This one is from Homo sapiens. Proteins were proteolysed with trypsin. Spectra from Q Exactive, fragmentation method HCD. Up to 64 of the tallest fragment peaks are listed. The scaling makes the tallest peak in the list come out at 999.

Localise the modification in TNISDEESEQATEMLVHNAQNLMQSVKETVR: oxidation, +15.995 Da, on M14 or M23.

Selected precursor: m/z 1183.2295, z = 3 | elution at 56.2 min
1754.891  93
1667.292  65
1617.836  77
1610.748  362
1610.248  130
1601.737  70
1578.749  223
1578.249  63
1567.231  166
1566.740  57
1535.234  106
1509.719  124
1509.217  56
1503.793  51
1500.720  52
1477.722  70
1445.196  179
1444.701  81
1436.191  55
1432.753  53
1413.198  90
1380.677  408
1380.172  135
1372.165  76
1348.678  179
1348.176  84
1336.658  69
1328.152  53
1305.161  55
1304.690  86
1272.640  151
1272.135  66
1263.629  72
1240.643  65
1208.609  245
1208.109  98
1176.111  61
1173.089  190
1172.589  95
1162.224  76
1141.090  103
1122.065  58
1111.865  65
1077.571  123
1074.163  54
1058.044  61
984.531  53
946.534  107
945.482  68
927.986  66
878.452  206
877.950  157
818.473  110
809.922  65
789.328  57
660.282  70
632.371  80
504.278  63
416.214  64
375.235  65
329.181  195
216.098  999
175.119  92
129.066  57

The site is M14, and the peptide is written TNISDEESEQATEM[+15.9949]LVHNAQNLMQSVKETVR. Placement on M14 fits y15++ at 877.950, y9 at 1077.571 and y15 at 1754.891; placement on M23 does not.

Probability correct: 0.99
Ions assigned: y1 (175.119), y3 (375.235), y4 (504.278), y5 (632.371), y7 (818.473), y8 (946.534), y9 (1077.571), y11 (1304.690), y12 (1432.753), y13 (1503.793), y14 (1617.836), y15 (1754.891), y15++ (877.950), y19++ (1122.065), y20++ (1172.589), y21++ (1208.109), y22++ (1272.135), y23++ (1336.658), y24++ (1380.172), y25++ (1444.701), y26++ (1509.217), y27++ (1566.740), y28++ (1610.248), b2 (216.098), b3 (329.181), b4 (416.214), b6 (660.282), b7 (789.328), y21-CH4SO++ (1176.111), y22-NH3++ (1263.629), y23-NH3++ (1328.152), y24-CH4SO++ (1348.176), y25-NH3++ (1436.191), y28-CH4SO++ (1578.249), y28-NH3++ (1601.737), y15++ M+1 (878.452), y20++ M+1 (1173.089), y21++ M+1 (1208.609), y22++ M+1 (1272.640), y24-CH4SO++ M+1 (1348.678), y24++ M+1 (1380.677), y25++ M+1 (1445.196), y26++ M+1 (1509.719), y27++ M+1 (1567.231), y28-CH4SO++ M+1 (1578.749), y28++ M+1 (1610.748)